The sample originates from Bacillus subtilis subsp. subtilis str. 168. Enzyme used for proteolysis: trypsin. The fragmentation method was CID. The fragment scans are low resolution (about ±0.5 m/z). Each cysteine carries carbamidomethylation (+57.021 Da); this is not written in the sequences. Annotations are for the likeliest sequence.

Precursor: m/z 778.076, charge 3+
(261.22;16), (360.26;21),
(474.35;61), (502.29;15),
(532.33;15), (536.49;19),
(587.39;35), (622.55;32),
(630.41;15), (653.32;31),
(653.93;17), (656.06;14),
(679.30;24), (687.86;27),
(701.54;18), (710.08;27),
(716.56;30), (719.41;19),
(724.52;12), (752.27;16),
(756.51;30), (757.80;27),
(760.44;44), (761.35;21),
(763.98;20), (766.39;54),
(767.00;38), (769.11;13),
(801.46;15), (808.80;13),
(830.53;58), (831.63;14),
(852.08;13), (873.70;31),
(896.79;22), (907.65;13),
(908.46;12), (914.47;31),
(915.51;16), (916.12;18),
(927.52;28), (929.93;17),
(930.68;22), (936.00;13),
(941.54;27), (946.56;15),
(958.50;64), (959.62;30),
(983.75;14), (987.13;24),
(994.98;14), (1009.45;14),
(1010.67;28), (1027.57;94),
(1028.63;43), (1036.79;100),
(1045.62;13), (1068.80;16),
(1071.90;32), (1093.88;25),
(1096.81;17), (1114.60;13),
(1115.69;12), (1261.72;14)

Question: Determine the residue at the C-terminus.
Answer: The residue is lysine (K).

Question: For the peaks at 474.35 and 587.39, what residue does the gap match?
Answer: With a residue mass of 113.08, leucine or isoleucine (L/I) matches the gap of 113.04.

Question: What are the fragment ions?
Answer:
261.22,y2
360.26,y3
474.35,y4
502.29,b5
536.49,y9^2+
587.39,y5
622.55,b11-H2O^2+
630.41,b6
653.32,y11^2+
687.86,b12^2+
710.08,y12^2+
716.56,y6
752.27,b13^2+
766.39,y13^2+
801.46,b7
830.53,y7
831.63,y7 isotope
852.08,y14^2+
873.70,b15^2+
914.47,b8
915.51,b8 isotope
916.12,y15^2+
929.93,b16^2+
941.54,y8-NH3
958.50,y8
959.62,y8 isotope
987.13,b17^2+
1027.57,b9
1028.63,b9 isotope
1036.79,b18^2+
1093.88,b19^2+
1114.60,b10
1261.72,b11

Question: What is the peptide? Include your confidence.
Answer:
1) GSEEVQK[Carbamyl]LISFLQNELNVNK (0.90)

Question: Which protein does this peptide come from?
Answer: Isocitrate dehydrogenase [NADP] (icd, P39126), residues 159 to 178.